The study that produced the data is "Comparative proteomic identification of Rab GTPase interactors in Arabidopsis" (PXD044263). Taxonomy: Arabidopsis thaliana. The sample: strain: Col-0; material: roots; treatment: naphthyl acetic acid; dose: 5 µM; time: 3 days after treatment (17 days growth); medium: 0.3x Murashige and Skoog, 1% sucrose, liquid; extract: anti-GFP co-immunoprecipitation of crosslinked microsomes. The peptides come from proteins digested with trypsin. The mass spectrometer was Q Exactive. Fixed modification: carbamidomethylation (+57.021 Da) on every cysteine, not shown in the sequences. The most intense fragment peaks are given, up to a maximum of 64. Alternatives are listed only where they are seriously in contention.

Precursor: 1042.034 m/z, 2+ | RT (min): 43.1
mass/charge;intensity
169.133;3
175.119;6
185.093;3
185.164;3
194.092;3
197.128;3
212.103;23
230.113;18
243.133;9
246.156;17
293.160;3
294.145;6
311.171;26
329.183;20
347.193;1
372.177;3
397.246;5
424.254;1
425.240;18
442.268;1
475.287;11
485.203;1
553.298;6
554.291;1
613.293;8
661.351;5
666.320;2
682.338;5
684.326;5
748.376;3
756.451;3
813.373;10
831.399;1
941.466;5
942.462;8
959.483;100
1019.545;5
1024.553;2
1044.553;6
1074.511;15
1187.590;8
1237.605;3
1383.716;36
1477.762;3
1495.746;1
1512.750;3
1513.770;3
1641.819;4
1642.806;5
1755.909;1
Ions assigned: y3 347.19, y4 475.29, y6 661.35, y7 748.38, y9 959.48, y10 1074.51, y11 1187.59, y13 1383.72, y14 1512.75, y15 1641.82, b2 230.11, b3 329.18, b4 442.27, y9-H2O 941.47, y9-NH3 942.46, y14-NH3 1495.75, b2-H2O 212.10, b3-H2O 311.17, b4-H2O 424.25, b4-NH3 425.24, b5-H2O 553.30, b5-NH3 554.29, b6-H2O 682.34, PV-CO internal 169.13, PV internal 197.13, IE internal 243.13, IEE internal 372.18, PNSGE internal 485.20, PNSGEK internal 613.29
Best match: QTVIEEPVIDPNSGEKAEK
Match confidence: confident, 99%
Other possibilities: -
Elemental formula: C89H147N23O34
Calculated mass: 2082.0481 Da
Bond coverage: 12 of 18
Order not shown by the fragments: Q1-T2, P7-V8, P11-N12, G14-E15, A17-K19